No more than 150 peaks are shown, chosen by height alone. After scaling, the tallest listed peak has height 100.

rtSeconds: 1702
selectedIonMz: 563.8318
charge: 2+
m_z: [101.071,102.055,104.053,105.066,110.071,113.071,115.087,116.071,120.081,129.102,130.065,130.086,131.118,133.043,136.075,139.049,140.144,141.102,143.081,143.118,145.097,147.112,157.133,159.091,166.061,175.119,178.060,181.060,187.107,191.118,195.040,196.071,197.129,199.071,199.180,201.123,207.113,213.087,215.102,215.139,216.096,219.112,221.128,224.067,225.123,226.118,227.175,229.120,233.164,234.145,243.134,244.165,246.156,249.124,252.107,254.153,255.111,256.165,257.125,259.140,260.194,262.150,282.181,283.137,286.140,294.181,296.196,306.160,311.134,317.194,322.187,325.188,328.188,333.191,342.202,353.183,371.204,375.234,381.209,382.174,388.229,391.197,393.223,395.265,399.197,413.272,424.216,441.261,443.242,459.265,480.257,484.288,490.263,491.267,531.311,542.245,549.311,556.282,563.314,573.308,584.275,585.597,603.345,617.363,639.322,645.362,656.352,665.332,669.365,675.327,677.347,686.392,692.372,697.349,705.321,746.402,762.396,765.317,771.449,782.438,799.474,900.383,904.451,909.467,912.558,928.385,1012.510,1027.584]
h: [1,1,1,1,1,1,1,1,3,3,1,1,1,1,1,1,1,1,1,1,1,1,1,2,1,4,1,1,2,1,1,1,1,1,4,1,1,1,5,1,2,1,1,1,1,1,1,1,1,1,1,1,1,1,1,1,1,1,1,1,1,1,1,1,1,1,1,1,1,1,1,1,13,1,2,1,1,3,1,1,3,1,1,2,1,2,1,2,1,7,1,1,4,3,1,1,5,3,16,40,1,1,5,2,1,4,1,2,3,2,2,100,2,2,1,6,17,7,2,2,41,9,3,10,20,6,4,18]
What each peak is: y1 175.12 | y2 246.16 | y3 317.19 | y4 388.23 | y5 459.27 | y6 573.31 | y7 686.39 | y8 799.47 | y9 912.56 | y10 1027.58 | b2 215.10 | b3 328.19 | y4-NH3 371.20 | y6-NH3 556.28 | y7-NH3 669.37 | a2 187.11 | internal-AA-CO 115.09 | internal-AA 143.08 | internal-LI-CO 199.18 | internal-LI 227.18 | internal-NAA 257.13 | internal-DLI 342.20
Peptide call: VDLIINAAAAR (99%)
Modified residues: none; Matched intensity: 60%; From protein: Alcohol dehydrogenase-like C-terminal domain-containing protein (PPAR00522_LOCUS15429, A0A7S0V6N0); Stretches of unproven order: none

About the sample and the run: Organism of origin: Polytomella sp. SAG 198.80. The sample: strain: SAG 198.80; material: cells; medium: HBP medium with butyrate (1 gC/L); time: exponential growth phase. The proteins were cleaved with trypsin. The instrument was Q Exactive HF.